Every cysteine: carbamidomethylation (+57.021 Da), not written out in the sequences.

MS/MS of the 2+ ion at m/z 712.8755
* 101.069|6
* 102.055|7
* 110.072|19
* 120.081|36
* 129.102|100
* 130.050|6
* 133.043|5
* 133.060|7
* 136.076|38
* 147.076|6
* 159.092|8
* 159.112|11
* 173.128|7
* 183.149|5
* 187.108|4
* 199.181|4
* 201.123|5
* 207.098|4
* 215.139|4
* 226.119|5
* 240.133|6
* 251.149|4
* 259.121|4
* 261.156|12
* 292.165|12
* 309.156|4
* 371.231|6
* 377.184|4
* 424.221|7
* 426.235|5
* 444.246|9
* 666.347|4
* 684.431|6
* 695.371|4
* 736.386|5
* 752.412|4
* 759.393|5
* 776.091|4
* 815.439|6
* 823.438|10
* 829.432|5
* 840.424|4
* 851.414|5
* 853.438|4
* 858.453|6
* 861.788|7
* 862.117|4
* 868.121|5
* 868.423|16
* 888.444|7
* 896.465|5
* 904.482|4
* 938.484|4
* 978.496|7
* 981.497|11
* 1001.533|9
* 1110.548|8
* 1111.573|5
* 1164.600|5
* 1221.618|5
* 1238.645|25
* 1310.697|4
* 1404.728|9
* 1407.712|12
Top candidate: SVKEIMAEIYKN 99%
Molecular formula: C63H105N15O20S
Mass error: -1.2 ppm
Intensity explained: 34%
Cleavages seen: 9 of 11
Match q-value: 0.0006
Stretches of unproven order: S1-V2, M6-A7
Peak annotations:
- imm. E, 102.055
- y1, 133.060
- imm. Y, 136.076
- a2, 159.112
- b2, 187.108
- y2, 261.156
- internal-KEI, 371.231
- y3, 424.221
- b4-H2O, 426.235
- b4, 444.246
- y5, 666.347
- y7, 868.423
- b8, 888.444
- y8, 981.497
- b9, 1001.533
- y9, 1110.548
- b10, 1164.600
- y10-NH3, 1221.618
- y10, 1238.645

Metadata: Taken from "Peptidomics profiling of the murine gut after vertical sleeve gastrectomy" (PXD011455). The sample material stems from Mus musculus. Sample conditions: extract: 80% acetonitrile supernatant, HLB solid phase extraction, reduced and alkylated peptides. Protease: none. Tandem mass spectra were obtained on Q Exactive.